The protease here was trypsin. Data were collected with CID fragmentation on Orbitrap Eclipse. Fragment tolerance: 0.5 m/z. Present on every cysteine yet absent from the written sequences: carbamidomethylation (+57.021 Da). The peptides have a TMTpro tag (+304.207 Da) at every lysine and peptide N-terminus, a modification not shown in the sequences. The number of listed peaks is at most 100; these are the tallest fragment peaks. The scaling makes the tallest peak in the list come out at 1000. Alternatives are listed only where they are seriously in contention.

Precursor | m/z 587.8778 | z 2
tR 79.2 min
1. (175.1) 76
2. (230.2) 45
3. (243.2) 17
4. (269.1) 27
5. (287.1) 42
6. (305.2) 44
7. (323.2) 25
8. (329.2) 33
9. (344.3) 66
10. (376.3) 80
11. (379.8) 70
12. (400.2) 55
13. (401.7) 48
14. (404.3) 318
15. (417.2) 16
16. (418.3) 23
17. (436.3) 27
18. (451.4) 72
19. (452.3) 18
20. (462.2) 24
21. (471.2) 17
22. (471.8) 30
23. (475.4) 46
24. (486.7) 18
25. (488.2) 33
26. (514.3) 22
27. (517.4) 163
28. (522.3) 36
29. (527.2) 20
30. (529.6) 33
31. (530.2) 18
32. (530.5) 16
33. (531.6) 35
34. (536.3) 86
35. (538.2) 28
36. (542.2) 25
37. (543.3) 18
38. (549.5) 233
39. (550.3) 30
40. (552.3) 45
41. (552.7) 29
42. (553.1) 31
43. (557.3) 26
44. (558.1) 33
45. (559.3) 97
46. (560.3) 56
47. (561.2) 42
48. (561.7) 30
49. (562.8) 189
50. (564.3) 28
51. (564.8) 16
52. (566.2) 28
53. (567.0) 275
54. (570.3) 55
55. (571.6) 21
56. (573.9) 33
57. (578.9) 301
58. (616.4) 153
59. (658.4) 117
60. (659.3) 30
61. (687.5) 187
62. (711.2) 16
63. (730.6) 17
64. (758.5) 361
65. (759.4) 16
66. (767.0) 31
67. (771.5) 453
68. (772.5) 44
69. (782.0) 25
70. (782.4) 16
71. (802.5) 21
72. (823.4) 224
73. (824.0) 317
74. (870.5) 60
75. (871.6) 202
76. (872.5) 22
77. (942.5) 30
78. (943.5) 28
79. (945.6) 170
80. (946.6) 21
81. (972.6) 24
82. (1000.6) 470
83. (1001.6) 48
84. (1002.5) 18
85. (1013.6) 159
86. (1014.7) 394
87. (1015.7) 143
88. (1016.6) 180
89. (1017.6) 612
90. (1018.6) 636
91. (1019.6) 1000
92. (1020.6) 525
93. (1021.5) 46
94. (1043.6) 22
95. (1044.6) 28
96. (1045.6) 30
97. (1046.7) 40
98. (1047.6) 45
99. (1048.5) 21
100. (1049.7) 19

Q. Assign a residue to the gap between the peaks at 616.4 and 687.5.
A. It works out to 71.1, which fits alanine (A) (residue mass 71.0).

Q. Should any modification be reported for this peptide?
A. No.

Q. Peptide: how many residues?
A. A total of 8 residues.

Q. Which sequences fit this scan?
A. VLVAALER, probability 99%

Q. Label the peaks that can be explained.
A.
- 175.1: y1
- 376.3: a1
- 400.2: y3-NH3
- 404.3: b1
- 417.2: y3
- 488.2: y4
- 517.4: b2
- 542.2: y5-NH3
- 559.3: y5
- 578.9: precursor-H2O++
- 616.4: b3
- 658.4: y6
- 659.3: y6 iso1
- 687.5: b4
- 758.5: b5
- 759.4: b5 iso1
- 771.5: y7
- 772.5: y7 iso1
- 871.6: b6
- 872.5: b6 iso1
- 1000.6: b7
- 1001.6: b7 iso1

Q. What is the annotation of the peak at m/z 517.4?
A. At m/z 517.4: b2, corresponding to the first 2 residues (VL), charge 1+.

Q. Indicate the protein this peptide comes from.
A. Uroporphyrin-III c-methyltransferase (KY5_0929c, A0A291Q375), residues 115 to 122.